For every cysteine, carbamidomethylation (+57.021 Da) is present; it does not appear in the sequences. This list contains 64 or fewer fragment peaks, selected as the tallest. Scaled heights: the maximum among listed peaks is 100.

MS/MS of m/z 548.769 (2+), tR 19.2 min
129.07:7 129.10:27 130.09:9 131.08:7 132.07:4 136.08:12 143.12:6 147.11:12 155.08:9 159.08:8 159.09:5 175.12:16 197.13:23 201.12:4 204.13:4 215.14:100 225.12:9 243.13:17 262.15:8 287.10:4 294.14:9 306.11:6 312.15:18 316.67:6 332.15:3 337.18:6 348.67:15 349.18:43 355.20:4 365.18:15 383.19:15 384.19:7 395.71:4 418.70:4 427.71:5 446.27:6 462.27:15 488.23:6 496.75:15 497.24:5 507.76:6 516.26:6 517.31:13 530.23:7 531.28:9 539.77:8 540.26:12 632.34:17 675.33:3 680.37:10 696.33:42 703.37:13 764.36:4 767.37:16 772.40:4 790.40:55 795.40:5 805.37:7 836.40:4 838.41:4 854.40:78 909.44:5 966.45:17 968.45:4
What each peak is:
131.08: int. SA-CO
159.08: int. SA
175.12: y1
201.12: int. IS
215.14: a2
225.12: b2-H2O
243.13: b2
262.15: y2
306.11: int. SAM(+15.99)
312.15: b3-H2O
316.67: y6-CH4SO++
332.15: y3-NH3
348.67: y6++
349.18: y3
383.19: b4-H2O
384.19: y7++
395.71: y8-CH4SO++
418.70: y8-H2O++
427.71: y8++
462.27: y4
530.23: b5-H2O
531.28: y5-H2O
539.77: parent-H2O++
540.26: parent-NH3++
632.34: y6-CH4SO
696.33: y6
703.37: y7-CH4SO
767.37: y7
790.40: y8-CH4SO
836.40: y8-H2O
854.40: y8
Top hit: EISAM(+15.99)SISSR
Estimated confidence: 99%
Modified residues: oxidation on M5 | Formula: C43H77N13O18S | Explained intensity: 67% | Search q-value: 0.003 | Protein match: MIF4G domain-containing protein (ifg-1, A0A486WX07) | Protein positions: 913-922

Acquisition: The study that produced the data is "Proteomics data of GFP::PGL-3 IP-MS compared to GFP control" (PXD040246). Derived from Caenorhabditis elegans. Sample details: material: embryos; treatment: heat stress (26 °C); extract: GFP-Trap immunoprecipitation. The proteins underwent trypsin digestion. MS instrument: Orbitrap Exploris 480 | fragmentation: HCD.